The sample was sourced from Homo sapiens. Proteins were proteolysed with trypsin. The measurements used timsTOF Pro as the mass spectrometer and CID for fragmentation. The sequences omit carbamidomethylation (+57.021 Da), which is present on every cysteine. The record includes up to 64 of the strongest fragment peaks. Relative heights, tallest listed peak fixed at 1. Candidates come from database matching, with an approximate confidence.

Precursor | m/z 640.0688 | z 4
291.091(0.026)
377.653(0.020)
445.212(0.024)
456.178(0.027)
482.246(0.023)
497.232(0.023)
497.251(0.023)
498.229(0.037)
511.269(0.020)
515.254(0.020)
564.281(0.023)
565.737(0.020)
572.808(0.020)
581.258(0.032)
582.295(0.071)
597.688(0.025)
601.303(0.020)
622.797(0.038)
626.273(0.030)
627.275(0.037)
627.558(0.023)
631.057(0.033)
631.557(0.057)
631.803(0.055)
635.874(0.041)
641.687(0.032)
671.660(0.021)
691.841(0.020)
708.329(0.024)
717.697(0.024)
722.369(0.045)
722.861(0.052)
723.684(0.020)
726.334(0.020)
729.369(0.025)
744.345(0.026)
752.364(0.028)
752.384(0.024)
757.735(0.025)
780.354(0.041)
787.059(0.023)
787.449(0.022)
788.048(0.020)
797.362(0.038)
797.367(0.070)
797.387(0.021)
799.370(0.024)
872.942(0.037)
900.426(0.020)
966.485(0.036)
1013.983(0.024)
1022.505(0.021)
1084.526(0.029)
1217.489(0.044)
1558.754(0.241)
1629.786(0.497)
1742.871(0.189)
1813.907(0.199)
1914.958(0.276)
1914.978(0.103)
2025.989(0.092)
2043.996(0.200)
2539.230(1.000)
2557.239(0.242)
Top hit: QASNLETAIADAEQRGDNALKDAR - fairly confident
Modifications: none
Calculated mass: 2556.2528 Da
Bonds covered: 7 of 23
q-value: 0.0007
From protein: Keratin, type II cytoskeletal 71 (KRT71, Q3SY84)
Location: 368-391
Precursor neutral mass: 2556.246 Da
Fragment matches: 1629.786 (y15), 1914.958 (y18), 2557.239 (precursor), 1558.754 (y14), 2043.996 (y19), 1813.907 (y17), 1742.871 (y16), 2025.989 (y19-H2O), 722.369 (y13²⁺), 626.273 (b6-NH3), 744.345 (b7), 1013.983 (y19-NH3²⁺), 497.232 (b5-NH3), 1022.505 (y19²⁺), 726.334 (b7-H2O)